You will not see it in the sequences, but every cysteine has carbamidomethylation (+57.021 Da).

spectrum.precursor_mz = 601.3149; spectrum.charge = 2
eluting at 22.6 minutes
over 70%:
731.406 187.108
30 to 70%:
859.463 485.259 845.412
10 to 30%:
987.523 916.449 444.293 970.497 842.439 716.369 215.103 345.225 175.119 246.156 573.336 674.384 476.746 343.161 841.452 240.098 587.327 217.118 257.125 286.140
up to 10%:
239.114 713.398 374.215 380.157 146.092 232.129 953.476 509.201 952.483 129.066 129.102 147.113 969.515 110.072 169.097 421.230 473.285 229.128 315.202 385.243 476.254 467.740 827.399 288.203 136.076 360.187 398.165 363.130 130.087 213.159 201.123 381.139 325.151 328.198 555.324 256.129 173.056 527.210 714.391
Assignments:
175.119 → y1
246.156 → y2
345.225 → y3
444.293 → y4
573.336 → y5
674.384 → y6
731.406 → y7
859.463 → y8
987.523 → y9
215.103 → b2
343.161 → b3
229.128 → y2-NH3
328.198 → y3-NH3
555.324 → y5-H2O
713.398 → y7-H2O
841.452 → y8-H2O
842.439 → y8-NH3
421.230 → y8-H2O^2
969.515 → y9-H2O
970.497 → y9-NH3
485.259 → y9-H2O^2
325.151 → b3-H2O
187.108 → a2
257.125 → int QQ
First choice: DVQQGTEVVAR - near certain
Modified residues: none | Molecular formula: C49H84N16O19 | Calculated mass: 1200.6099 Da | Error: +4.5 ppm | Share of listed intensity explained: 68% | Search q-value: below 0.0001 | Neutral mass: 1200.615 Da | Stretches of unproven order: D1-V2
Probable second peptide in the scan: GDLAEENVQAR (2+, m/z 601.29): b2 173.056, b3 286.140, y3 374.215, y4 473.285, y5 587.327, y6 716.369, y7 845.412, y8 916.449

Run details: The sample comes from Moorella thermoacetica ATCC 39073. Experimental condition: strain: ATCC 39073. Protein digestion was performed with trypsin. Fragment spectra were generated by HCD and measured on Orbitrap Fusion Lumos.